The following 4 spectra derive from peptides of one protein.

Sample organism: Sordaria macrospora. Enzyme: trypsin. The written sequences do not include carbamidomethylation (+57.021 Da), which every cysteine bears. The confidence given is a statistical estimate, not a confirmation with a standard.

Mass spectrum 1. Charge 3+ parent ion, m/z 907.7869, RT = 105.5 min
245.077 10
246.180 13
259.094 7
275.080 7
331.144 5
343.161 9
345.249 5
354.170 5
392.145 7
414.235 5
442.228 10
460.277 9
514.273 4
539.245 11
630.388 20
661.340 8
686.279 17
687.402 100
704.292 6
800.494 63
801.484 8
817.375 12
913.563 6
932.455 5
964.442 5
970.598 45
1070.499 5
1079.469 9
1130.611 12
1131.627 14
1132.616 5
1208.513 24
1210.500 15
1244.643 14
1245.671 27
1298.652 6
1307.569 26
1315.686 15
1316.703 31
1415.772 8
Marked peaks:
m/z 687.402: y7
m/z 800.494: y8
m/z 970.598: y10
m/z 1307.569: b11
m/z 1208.513: b10
m/z 630.388: y6
m/z 686.279: b6-H2O
m/z 1315.686: y13
m/z 1244.643: y12
m/z 246.180: y2
m/z 1130.611: y11
m/z 817.375: b7
m/z 539.245: b5-H2O
m/z 245.077: int. DE
m/z 460.277: y4
m/z 1079.469: b9
m/z 343.161: int. GGLD
m/z 259.094: b2
m/z 275.080: int. NC
m/z 392.145: int. FDE
m/z 704.292: b6
m/z 1298.652: y13-NH3
m/z 913.563: y9
m/z 964.442: b8
m/z 331.144: int. CGL
m/z 354.170: b3-H2O
m/z 345.249: y3
Peptide matches:
1) EELQGM[Oxidation]IFDEVVANCGLLGGLDVVK - 0.99

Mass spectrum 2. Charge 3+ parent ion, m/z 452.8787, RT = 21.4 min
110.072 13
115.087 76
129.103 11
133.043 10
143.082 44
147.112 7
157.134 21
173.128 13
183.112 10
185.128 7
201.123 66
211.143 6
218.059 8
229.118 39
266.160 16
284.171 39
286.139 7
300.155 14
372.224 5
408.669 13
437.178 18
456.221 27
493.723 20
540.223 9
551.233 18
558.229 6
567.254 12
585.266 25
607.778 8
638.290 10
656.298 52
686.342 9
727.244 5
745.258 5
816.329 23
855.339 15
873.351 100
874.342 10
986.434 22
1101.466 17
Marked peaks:
m/z 873.351: y8
m/z 115.087: a2
m/z 201.123: int. LD-CO
m/z 656.298: y6
m/z 143.082: b2
m/z 284.171: y2
m/z 229.118: int. LD
m/z 456.221: y4
m/z 585.266: y5
m/z 816.329: y7
m/z 986.434: y9
m/z 157.134: int. AL-CO
m/z 493.723: y9²⁺
m/z 551.233: y10²⁺
m/z 437.178: y8²⁺
m/z 1101.466: y10
m/z 266.160: y2-H2O
m/z 855.339: y8-H2O
m/z 300.155: int. ALD
m/z 110.072: Imm-H
m/z 408.669: y7²⁺
m/z 567.254: y5-H2O
m/z 129.103: y1-H2O
m/z 133.043: Imm-C(cam)
m/z 638.290: y6-H2O
m/z 218.059: int. GC
m/z 607.778: y11²⁺
m/z 286.139: int. DLG
m/z 147.112: y1
m/z 185.128: int. AL
Peptide matches:
1) AALDLGCAEGDHK - 0.99

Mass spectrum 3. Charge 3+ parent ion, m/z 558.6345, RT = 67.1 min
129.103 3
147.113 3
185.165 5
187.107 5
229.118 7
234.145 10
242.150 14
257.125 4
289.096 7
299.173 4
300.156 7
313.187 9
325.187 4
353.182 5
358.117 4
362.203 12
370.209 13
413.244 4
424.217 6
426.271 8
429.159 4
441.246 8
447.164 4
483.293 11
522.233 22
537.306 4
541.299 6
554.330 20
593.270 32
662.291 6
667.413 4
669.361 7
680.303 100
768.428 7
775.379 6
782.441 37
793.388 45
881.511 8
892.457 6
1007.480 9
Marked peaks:
m/z 680.303: y7
m/z 793.388: y8
m/z 782.441: b8
m/z 593.270: y6
m/z 522.233: y5
m/z 554.330: b6
m/z 242.150: b2
m/z 370.209: b4
m/z 362.203: y4
m/z 483.293: b5
m/z 234.145: y2
m/z 1007.480: y10
m/z 313.187: int. GAIA
m/z 881.511: b9
m/z 300.156: int. ALD
m/z 229.118: int. LD
m/z 289.096: int. ACG
m/z 892.457: y9
m/z 775.379: y8-H2O
m/z 662.291: y7-H2O
m/z 353.182: b4-NH3
m/z 667.413: b7
m/z 257.125: int. QGA
m/z 537.306: b6-NH3
m/z 299.173: b3
m/z 129.103: y1-H2O
m/z 147.113: y1
Peptide matches:
1) IQGAIALDVLSACGASK - 0.99

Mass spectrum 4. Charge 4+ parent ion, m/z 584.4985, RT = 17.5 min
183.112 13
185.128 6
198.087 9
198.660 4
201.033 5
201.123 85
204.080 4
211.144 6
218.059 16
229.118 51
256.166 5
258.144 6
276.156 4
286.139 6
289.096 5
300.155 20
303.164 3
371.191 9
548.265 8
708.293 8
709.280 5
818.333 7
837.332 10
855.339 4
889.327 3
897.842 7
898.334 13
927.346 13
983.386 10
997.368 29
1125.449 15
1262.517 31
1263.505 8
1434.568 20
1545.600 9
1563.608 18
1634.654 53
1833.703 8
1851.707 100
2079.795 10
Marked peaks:
m/z 1851.707: y16
m/z 201.123: int. LD-CO
m/z 1634.654: y14
m/z 229.118: int. LD
m/z 1262.517: y10
m/z 997.368: y8
m/z 1434.568: y12
m/z 300.155: int. ALD
m/z 1563.608: y13
m/z 218.059: int. GC
m/z 1125.449: y9
m/z 2079.795: y18
m/z 837.332: y7
m/z 371.191: b4
m/z 1545.600: y13-H2O
m/z 708.293: y6
m/z 1833.703: y16-H2O
m/z 548.265: y5
m/z 897.842: y15²⁺
m/z 286.139: int. DLG
m/z 258.144: y2-H2O
m/z 185.128: int. AL
m/z 289.096: int. GCA
m/z 256.166: b3
m/z 709.280: y12-NH3²⁺
m/z 276.156: y2
m/z 889.327: y15-NH3²⁺
Peptide matches:
1) AALDLGCAEGDHKCECSNAEK - 0.99

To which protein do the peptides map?
CFEM domain-containing protein (SMACR_08019, A0A8S8ZT60).

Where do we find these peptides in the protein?
EELQGMIFDEVVANCGLLGGLDVVK (58-82), IQGAIALDVLSACGASK (595-611), AALDLGCAEGDHK (710-722), AALDLGCAEGDHKCECSNAEK (710-730).

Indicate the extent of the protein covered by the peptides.
The sequence coverage is 63 of 1087 residues, equal to 6%.